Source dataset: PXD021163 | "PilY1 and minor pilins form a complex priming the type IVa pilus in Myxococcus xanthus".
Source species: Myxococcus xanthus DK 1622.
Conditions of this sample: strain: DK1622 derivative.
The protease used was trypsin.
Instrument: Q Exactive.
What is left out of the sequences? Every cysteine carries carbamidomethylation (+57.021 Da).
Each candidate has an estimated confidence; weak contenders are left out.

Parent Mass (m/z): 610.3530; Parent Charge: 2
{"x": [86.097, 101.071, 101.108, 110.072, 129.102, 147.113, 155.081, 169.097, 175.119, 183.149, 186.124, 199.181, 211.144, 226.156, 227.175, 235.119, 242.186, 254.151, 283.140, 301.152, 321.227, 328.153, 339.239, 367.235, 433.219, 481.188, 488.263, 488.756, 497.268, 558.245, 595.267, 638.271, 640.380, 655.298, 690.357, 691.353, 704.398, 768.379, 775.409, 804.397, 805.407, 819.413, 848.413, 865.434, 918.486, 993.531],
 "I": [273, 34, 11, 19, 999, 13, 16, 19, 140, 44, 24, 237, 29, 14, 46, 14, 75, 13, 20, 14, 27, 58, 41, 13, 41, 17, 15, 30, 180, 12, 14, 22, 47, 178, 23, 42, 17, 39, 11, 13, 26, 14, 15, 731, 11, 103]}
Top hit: IIKPLPHMDR - 99%
PTMs: none
Chemical formula: C55H94N16O13S
Backbone bonds with an ion: 6 of 9
Protein's organism: Myxococcus xanthus
Order taken from the database: H7-D9
Peak assignments: immonium L/I (86.10) | immonium K (101.11) | immonium H (110.07) | y1 (175.12) | int. PL-CO (183.15) | a2 (199.18) | int. PL (211.14) | int. KP (226.16) | b2 (227.18) | int. PH (235.12) | int. IK (242.19) | y5++ (328.15) | int. IKP (339.24) | y7++ (433.22) | int. PHMD (481.19) | y8-H2O++ (488.26) | y8-NH3++ (488.76) | y8++ (497.27) | y4 (558.25) | y5-NH3 (638.27) | y5 (655.30) | y6 (768.38) | y7-NH3 (848.41) | y7 (865.43) | y8 (993.53)